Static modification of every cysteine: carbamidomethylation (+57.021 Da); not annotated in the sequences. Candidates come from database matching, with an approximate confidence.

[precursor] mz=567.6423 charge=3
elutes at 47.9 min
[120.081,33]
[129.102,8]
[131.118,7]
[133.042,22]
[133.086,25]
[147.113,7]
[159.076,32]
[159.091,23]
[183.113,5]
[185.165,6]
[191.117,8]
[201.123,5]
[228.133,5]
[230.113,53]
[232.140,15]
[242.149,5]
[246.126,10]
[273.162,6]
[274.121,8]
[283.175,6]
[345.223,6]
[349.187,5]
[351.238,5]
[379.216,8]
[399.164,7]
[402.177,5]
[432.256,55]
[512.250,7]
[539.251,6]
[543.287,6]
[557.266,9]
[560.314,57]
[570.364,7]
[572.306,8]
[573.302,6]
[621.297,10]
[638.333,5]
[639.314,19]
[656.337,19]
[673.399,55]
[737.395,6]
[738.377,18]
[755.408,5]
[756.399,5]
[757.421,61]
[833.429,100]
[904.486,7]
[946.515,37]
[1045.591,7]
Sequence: QNLNSVVICLQSLGR
How sure: 99%
Runners-up: none found
PTMs: only the fixed ones
Elemental formula: C71H125N23O23S
Theoretical neutral mass: 1699.9039 Da
Mass error: +0.7 ppm
Intensity explained: 58%
Cleavages seen: 9 of 14
Protein match: Transgelin (NEZAVI_LOCUS11602, A0A9P0HJH0)
Taxon: Nezara viridula
Precursor neutral mass: 1699.905 Da
Peak identities: 232.140 y2 | 345.223 y3 | 432.256 y4 | 560.314 y5 | 673.399 y6 | 833.429 y7 | 946.515 y8 | 1045.591 y9 | 557.266 b5 | 656.337 b6 | 755.408 b7 | 543.287 y5-NH3 | 539.251 b5-H2O | 638.333 b6-H2O | 639.314 b6-NH3 | 737.395 b7-H2O | 738.377 b7-NH3 | 183.113 SL-H2O internal | 201.123 SL internal | 228.133 NL internal | 242.149 LQ internal | 246.126 IC-CO internal | 274.121 IC internal | 402.177 CLQ internal | 133.042 imm(C(cam))

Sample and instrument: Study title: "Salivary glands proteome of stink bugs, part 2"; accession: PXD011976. Organism: Nezara viridula. Sample conditions: material: salivary glands; sex and stage: mature female; extract: soluble protein extract, trypsin digest. The protein sample was treated with trypsin for digestion. The experiment used Q Exactive Plus as its mass spectrometer.